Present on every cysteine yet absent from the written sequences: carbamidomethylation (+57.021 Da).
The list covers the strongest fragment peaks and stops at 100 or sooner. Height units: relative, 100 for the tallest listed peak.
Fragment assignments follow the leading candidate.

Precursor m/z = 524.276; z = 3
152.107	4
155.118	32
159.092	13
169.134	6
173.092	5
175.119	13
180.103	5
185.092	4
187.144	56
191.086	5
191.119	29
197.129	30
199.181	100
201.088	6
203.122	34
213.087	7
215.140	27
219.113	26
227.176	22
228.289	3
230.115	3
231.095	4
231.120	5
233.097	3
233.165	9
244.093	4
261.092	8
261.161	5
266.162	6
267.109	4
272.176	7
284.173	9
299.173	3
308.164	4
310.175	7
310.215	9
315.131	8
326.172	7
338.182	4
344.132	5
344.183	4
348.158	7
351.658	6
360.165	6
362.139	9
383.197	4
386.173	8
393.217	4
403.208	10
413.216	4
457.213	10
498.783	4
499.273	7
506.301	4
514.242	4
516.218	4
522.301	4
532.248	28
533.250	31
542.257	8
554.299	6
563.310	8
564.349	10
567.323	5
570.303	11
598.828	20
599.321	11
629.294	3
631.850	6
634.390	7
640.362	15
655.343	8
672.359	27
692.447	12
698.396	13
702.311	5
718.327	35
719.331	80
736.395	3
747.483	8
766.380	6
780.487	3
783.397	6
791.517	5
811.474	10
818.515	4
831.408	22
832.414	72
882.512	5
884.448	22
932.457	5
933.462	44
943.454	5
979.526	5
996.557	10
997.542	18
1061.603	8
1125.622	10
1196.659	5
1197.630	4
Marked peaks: y(2) (284.173), y(3) (413.216), y(4) (542.257), y(5) (655.343), y(6) (783.397), y(7) (884.448), y(8) (997.542), y(8)++ (499.273), b(2) (231.120), b(3) (360.165), y(2)-H2O (266.162), y(6)-NH3 (766.380), y(6)-H2O++ (383.197), y(8)-H2O (979.526), a(2) (203.122)
Likeliest peptide: VMETLLTQIEEHK, 0.90
PTMs: none
Formula: C68H115N17O23S
Monoisotopic mass: 1569.8072 Da
Explained intensity: 12%
Backbone bonds with an ion: 9 of 12
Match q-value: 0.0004
Stretches of unproven order: V1-M2, T4-L5, H12-K13

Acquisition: This one is from Bombyx mori. Sample details: material: whole animal; time: pupa, day 3 post-pupation; stage: pupa. Enzyme: trypsin. Instrument: Orbitrap Exploris 480, HCD.